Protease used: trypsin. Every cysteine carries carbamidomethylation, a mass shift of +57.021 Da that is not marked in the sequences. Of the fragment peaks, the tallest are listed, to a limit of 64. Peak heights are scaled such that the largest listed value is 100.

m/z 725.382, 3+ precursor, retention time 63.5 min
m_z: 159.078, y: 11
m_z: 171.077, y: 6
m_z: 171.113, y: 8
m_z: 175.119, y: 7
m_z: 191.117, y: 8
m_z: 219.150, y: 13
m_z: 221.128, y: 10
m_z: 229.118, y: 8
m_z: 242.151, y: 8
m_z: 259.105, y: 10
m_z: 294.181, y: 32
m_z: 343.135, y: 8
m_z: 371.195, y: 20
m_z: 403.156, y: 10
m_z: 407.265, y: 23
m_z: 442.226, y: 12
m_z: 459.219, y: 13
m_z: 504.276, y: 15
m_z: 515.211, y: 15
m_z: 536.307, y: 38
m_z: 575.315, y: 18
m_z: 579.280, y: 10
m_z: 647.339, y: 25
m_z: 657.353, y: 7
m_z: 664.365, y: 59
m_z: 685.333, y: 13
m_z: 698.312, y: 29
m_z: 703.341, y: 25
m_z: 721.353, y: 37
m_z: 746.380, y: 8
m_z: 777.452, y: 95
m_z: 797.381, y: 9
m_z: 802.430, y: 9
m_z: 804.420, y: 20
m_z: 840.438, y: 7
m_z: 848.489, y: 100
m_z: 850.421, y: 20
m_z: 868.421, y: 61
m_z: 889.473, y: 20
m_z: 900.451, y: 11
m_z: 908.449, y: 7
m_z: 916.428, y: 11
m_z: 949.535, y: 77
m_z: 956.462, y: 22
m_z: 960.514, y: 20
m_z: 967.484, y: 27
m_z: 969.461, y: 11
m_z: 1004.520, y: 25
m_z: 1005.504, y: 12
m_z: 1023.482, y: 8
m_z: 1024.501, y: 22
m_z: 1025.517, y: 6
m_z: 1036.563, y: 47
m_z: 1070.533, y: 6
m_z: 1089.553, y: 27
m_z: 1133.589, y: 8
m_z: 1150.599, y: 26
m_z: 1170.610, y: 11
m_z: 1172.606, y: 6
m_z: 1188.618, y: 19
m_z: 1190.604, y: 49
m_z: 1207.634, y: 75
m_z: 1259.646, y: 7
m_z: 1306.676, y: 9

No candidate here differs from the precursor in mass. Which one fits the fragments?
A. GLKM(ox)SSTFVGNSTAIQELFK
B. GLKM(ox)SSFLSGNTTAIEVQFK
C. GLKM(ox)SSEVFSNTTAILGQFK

GLKM(ox)SSTFVGNSTAIQELFK, candidate A.

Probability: 0.90
Ions assigned: 848.489 [y7]; 777.452 [y6]; 949.535 [y8]; 1207.634 [y11]; 868.421 [b8]; 664.365 [y5]; 1190.604 [y11-NH3]; 1036.563 [y9]; 536.307 [y4]; 721.353 [b7]; 294.181 [y2]; 967.484 [b9]; 1150.599 [y10]; 647.339 [y5-NH3]; 703.341 [b7-H2O]; 407.265 [y3]; 1024.501 [b10]; 960.514 [b10-CH4SO]; 371.195 [internal-IQE]; 804.420 [b8-CH4SO]; 850.421 [b8-H2O]; 1005.504 [b19-H2O++]; 442.226 [internal-AIQE]; 259.105 [internal-GNS]; 1306.676 [y12]; 171.113 [b2]; 1133.589 [y10-NH3]; 242.151 [internal-IQ]; 657.353 [b7-CH4SO]